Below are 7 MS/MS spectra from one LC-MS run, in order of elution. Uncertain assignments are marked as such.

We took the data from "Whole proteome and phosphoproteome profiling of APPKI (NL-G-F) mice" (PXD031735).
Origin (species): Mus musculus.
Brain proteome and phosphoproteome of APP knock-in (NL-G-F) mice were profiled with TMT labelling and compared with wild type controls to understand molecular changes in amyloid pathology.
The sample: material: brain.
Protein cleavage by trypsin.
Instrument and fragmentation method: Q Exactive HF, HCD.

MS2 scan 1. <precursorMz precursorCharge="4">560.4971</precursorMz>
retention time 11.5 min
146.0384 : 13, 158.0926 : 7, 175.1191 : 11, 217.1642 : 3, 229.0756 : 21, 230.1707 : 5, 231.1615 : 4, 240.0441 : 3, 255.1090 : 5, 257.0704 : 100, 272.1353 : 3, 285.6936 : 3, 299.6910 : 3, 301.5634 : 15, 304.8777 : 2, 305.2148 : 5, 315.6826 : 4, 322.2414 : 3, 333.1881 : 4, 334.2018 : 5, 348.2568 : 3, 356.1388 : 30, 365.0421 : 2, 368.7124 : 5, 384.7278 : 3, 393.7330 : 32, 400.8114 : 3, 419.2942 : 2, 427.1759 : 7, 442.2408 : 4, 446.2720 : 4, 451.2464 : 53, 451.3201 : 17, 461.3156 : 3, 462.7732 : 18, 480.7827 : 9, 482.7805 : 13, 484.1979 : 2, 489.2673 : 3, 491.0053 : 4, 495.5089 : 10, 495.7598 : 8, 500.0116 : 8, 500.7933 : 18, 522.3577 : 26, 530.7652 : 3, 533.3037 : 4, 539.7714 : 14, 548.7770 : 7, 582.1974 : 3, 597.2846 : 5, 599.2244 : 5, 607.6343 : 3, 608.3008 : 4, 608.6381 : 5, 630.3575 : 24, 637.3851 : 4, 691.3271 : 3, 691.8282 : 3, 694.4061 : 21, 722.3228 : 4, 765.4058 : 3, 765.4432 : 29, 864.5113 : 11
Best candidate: (+304.21)-RHS(+79.97)SGS(+79.97)M(+15.99)DDRPSISAR
Confidence: 0.50
Alternative assignments: (+304.21)-RHS(+79.97)S(+79.97)GSM(+15.99)DDRPSISAR (prob. 0.40)
Localization is not certain.
Source protein: Small G protein signaling modulator 1 (Sgsm1, Q8BPQ7)
Residues: 227-242
Observed mass: 2237.959 Da
Fragment ions, taking the likeliest candidate:
ion	m/z
y1	175.1191
y3	333.1881
y4	446.2720
y5	533.3037
y6	630.3575
y6 2+	315.6826
y7 2+	393.7330
y8 2+	451.2464
b1	461.3156
b1 2+	231.1615
b2 2+	299.6910
y1-NH3	158.0926
y7-H2O 2+	384.7278
y8-H2O 2+	442.2408
b3-H3PO4 2+	334.2018
tag ion	305.2148

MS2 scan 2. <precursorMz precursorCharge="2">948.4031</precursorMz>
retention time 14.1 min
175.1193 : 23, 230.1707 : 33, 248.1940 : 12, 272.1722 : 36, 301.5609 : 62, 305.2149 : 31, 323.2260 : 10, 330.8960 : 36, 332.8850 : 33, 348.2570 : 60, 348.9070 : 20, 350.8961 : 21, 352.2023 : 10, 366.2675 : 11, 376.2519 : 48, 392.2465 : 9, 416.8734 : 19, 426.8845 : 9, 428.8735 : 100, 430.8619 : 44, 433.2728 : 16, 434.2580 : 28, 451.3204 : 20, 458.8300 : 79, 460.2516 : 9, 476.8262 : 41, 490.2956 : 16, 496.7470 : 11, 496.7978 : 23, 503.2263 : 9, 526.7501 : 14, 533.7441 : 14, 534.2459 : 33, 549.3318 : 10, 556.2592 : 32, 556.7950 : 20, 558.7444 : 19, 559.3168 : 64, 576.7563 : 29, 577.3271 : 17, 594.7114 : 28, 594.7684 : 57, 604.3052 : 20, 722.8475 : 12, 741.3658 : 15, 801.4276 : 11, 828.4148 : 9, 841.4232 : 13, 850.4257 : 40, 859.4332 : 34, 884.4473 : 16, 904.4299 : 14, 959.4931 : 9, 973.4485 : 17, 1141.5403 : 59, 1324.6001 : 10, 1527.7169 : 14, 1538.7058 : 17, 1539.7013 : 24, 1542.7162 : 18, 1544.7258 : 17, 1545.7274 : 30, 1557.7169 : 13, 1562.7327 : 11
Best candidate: (+304.21)-AGGS(+79.97)PAS(+79.97)YHGSTSPR
Confidence: 0.99
Calculated monoisotopic mass: 1894.7937 Da
Cleavages seen: 9 of 14
Source protein: Epsin-2 (Epn2, Q8CHU3)
Residues: 189-203
Observed mass: 1894.792 Da
Fragment ions:
ion	m/z
y1	175.1193
y2	272.1722
y4	460.2516
y6	604.3052
y7	741.3658
y8	904.4299
b1	376.2519
b2	433.2728
b3	490.2956
y9-H3PO4	973.4485
y11-H3PO4	1141.5403
b4-H3PO4	559.3168
a1	348.2570
tag ion	305.2149

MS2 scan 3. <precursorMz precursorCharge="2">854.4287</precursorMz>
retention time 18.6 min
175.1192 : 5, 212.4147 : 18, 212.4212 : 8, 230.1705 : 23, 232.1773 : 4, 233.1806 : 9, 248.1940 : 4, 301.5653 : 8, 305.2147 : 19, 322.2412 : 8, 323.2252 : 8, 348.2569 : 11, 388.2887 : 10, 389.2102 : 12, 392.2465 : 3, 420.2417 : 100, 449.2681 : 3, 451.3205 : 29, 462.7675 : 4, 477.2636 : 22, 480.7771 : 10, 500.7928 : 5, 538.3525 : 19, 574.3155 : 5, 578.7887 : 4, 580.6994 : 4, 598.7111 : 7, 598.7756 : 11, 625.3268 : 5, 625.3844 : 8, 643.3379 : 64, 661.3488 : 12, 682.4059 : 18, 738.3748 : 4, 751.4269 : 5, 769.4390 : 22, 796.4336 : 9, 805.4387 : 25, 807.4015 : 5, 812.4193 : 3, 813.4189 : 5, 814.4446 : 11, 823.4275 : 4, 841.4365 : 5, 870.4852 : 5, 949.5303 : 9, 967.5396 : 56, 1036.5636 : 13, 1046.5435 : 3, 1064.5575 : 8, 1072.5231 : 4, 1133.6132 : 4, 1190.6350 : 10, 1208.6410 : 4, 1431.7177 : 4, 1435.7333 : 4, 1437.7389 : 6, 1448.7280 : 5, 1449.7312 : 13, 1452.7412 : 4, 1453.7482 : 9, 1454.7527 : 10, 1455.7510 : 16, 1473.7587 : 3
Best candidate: (+304.21)-DGPS(+79.97)PTSGSSK(+304.21)
Confidence: 0.98
Calculated monoisotopic mass: 1706.8373 Da
Cleavages seen: 10 of 10
Source protein: Ryanodine receptor 2 (Ryr2, E9Q401)
Residues: 2359-2369
Observed mass: 1706.843 Da
Fragment ions:
ion	m/z
y1	451.3205
y2	538.3525
y3	625.3844
y4	682.4059
y5	769.4390
y6	870.4852
y7	967.5396
b1	420.2417
b2	477.2636
b3	574.3155
y5-H2O	751.4269
y7-H2O	949.5303
y8-H3PO4	1036.5636
y9-H3PO4	1133.6132
y10-H3PO4	1190.6350
b4-H3PO4	643.3379
b6-H3PO4	841.4365
b9-H3PO4	1072.5231
a1	392.2465
a2	449.2681
precursor-H3PO4 2+	805.4387
tag ion	305.2147

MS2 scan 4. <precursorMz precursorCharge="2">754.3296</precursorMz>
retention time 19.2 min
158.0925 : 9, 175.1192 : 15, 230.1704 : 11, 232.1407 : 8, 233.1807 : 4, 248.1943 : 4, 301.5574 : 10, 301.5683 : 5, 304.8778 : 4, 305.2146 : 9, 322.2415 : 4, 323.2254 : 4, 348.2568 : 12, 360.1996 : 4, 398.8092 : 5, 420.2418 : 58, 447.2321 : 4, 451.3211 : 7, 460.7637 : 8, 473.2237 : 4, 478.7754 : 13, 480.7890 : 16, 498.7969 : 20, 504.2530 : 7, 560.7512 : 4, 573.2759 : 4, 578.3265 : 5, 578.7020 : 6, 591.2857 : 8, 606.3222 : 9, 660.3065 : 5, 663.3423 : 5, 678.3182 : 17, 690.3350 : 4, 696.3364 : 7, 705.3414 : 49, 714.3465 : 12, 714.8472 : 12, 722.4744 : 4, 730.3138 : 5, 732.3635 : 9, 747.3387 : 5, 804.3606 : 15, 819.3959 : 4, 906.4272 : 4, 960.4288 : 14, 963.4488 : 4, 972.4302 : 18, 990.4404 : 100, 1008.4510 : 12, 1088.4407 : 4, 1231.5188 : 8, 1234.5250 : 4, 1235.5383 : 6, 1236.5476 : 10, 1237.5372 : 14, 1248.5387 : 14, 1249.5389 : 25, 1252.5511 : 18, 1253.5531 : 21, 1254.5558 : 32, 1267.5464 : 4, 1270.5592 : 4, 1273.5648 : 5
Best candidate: (+304.21)-DWGS(+79.97)SSGSQGR
Confidence: 0.90
Alternative assignments: (+304.21)-DWGSS(+79.97)SGSQGR (prob. 0.10)
Localization is not certain.
Calculated monoisotopic mass: 1506.6425 Da
Cleavages seen: 10 of 10
Source protein: Disks large homolog 4 (Dlg4, Q62108)
Residues: 506-516
Observed mass: 1506.645 Da
Fragment ions, taking the likeliest candidate:
ion	m/z
y1	175.1192
y2	232.1407
y3	360.1996
y4	447.2321
y5	504.2530
y6	591.2857
y7	678.3182
b1	420.2418
b2	606.3222
b3	663.3423
y1-NH3	158.0925
y6-H2O	573.2759
y7-H2O	660.3065
y8-H3PO4	747.3387
y9-H3PO4	804.3606
y10-H3PO4	990.4404
b4-H3PO4	732.3635
b5-H3PO4	819.3959
b6-H3PO4	906.4272
b7-H3PO4	963.4488
a2	578.3265
precursor-H3PO4 2+	705.3414
tag ion	305.2146

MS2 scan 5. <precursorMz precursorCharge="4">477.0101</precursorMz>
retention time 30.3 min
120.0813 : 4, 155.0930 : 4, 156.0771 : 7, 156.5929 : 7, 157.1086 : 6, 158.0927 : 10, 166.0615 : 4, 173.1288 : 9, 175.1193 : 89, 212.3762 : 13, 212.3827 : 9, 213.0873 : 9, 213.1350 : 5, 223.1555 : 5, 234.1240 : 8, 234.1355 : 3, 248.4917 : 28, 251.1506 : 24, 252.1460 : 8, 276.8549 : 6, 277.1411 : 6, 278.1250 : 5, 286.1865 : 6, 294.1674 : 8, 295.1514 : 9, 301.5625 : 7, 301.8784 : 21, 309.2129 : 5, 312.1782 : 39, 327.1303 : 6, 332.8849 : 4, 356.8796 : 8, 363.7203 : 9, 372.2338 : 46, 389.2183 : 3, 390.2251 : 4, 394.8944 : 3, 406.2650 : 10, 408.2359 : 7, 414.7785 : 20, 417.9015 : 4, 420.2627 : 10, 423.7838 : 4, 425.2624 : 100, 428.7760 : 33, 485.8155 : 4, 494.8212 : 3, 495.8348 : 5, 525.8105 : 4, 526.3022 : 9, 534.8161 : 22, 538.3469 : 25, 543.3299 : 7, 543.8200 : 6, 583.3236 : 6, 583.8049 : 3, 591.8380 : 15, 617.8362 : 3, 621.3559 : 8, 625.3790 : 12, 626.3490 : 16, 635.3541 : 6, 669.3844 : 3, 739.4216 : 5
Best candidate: (+304.21)-RRGS(+79.97)LPDNSILHR
Confidence: 0.99
Calculated monoisotopic mass: 1904.0066 Da
Cleavages seen: 7 of 12
Source protein: Sorbin and SH3 domain-containing protein 2 (Sorbs2, Q3UTJ2)
Residues: 826-838
Observed mass: 1904.011 Da
Fragment ions:
ion	m/z
y1	175.1193
y2	312.1782
y2 2+	156.5929
y3	425.2624
y3 2+	213.1350
y4	538.3469
y5	625.3790
y6	739.4216
b2 2+	309.2129
b7 2+	583.8049
y1-H2O	157.1086
y1-NH3	158.0927
y2-H2O	294.1674
y2-NH3	295.1514
y3-NH3	408.2359
b4-H3PO4 2+	372.2338
b5-H3PO4 2+	428.7760
b7-H3PO4 2+	534.8161
b8-H3PO4 2+	591.8380
b9-H3PO4 2+	635.3541
internal PD	213.0873
internal LH-CO	223.1555
internal LH	251.1506
internal PDN	327.1303

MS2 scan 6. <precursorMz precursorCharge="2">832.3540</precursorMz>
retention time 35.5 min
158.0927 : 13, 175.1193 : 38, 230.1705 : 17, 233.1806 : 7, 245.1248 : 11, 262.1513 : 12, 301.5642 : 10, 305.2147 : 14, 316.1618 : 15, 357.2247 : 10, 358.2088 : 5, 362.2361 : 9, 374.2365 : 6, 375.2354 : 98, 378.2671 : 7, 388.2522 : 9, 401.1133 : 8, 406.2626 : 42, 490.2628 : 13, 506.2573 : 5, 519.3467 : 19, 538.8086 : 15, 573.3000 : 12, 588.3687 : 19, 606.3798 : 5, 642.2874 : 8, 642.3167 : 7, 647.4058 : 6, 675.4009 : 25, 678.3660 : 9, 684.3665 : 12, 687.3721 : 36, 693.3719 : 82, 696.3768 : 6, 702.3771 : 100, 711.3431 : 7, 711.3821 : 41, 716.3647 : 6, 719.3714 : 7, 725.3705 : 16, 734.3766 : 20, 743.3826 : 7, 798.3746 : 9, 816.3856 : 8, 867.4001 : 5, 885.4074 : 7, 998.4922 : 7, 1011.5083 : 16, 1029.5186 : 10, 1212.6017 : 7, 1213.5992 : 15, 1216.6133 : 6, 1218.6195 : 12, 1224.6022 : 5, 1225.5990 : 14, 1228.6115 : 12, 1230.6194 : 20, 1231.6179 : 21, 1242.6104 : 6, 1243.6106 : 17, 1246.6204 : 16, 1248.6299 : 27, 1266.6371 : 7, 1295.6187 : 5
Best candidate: (+304.21)-TLSS(+79.97)S(+79.97)SM(+15.99)DLSR
Confidence: 0.40
Alternative assignments: (+304.21)-TLSS(+79.97)SS(+79.97)M(+15.99)DLSR (prob. 0.35); (+304.21)-TLSSS(+79.97)S(+79.97)M(+15.99)DLSR (prob. 0.15); (+304.21)-TLS(+79.97)SS(+79.97)SM(+15.99)DLSR (prob. 0.05)
Localization is not certain.
Source protein: Kinesin light chain (Klc2, Q91YS4)
Residues: 603-613
Observed mass: 1662.693 Da
Fragment ions, taking the likeliest candidate:
ion	m/z
y1	175.1193
y2	262.1513
y3	375.2354
y4	490.2628
b1	406.2626
b2	519.3467
b3	606.3798
y1-NH3	158.0927
y2-NH3	245.1248
y3-H2O	357.2247
y3-NH3	358.2088
y5-CH4SO	573.3000
b3-H2O	588.3687
b4-H3PO4	675.4009
a1	378.2671
tag ion	305.2147

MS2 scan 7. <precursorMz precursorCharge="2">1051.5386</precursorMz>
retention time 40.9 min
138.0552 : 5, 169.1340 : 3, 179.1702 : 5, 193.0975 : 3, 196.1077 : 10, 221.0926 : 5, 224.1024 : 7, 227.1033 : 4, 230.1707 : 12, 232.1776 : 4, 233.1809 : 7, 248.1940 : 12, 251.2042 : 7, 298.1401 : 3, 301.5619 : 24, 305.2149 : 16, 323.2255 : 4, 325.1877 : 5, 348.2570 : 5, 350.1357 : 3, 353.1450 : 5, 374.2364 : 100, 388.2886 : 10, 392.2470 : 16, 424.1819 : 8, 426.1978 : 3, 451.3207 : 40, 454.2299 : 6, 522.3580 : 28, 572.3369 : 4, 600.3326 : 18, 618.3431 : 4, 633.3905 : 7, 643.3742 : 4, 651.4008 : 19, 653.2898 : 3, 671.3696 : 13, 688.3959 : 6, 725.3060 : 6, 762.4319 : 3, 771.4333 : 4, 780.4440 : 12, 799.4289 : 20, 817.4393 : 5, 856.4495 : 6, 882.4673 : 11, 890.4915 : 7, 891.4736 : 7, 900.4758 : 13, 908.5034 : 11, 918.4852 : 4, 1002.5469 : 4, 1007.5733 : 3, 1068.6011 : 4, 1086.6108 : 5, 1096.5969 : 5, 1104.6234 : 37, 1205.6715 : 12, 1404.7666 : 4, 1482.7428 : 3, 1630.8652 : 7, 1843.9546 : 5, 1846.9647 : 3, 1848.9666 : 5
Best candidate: (+304.21)-S(+79.97)PEAQTPVQEEAK(+304.21)
Confidence: 0.99
Calculated monoisotopic mass: 2101.0590 Da
Cleavages seen: 10 of 12
Source protein: Neurofilament heavy polypeptide (Nefh, P19246)
Residues: 834-846
Observed mass: 2101.063 Da
Fragment ions:
ion	m/z
y1	451.3207
y2	522.3580
y3	651.4008
y4	780.4440
y5	908.5034
y6	1007.5733
y7	1104.6234
y8	1205.6715
y10	1404.7666
y12	1630.8652
y3-H2O	633.3905
y4-H2O	762.4319
y5-H2O	890.4915
y5-NH3	891.4736
y7-H2O	1086.6108
b3-H3PO4	600.3326
b4-H3PO4	671.3696
b5-H3PO4	799.4289
b6-H3PO4	900.4758
b8-H3PO4	1096.5969
b11-H3PO4	1482.7428
precursor-H3PO4 2+	1002.5469
internal PE	227.1033
internal PEA	298.1401
internal PVQ	325.1877
internal PEAQ	426.1978
internal PVQE	454.2299
tag ion	305.2149